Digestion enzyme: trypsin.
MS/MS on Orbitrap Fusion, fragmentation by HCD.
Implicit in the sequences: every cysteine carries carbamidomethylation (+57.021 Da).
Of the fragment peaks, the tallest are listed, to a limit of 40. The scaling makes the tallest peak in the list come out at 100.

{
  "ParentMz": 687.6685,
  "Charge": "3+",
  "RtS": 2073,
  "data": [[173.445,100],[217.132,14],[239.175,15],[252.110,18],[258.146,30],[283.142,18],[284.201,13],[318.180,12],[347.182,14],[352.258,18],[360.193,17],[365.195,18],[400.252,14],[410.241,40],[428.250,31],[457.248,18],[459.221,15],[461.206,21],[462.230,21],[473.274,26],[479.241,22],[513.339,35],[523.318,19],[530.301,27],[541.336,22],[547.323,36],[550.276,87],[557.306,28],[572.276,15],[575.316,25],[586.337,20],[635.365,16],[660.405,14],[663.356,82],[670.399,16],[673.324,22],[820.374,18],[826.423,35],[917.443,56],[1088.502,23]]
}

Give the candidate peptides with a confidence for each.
{"HNINAIYFGNPFTDFYK": "firm"}

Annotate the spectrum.
457.248: y3 +FYK | 572.276: y4 +D | 673.324: y5 +T | 820.374: y6 +F | 917.443: y7 +P | 459.221: y7²⁺ | 1088.502: y9 +GN | 252.110: b2 +HN | 365.195: b3 +I | 479.241: b4 +N | 550.276: b5 +A | 663.356: b6 +I | 826.423: b7 +Y | 347.182: b3-H2O | 635.365: a6 | 461.206: internal PFTD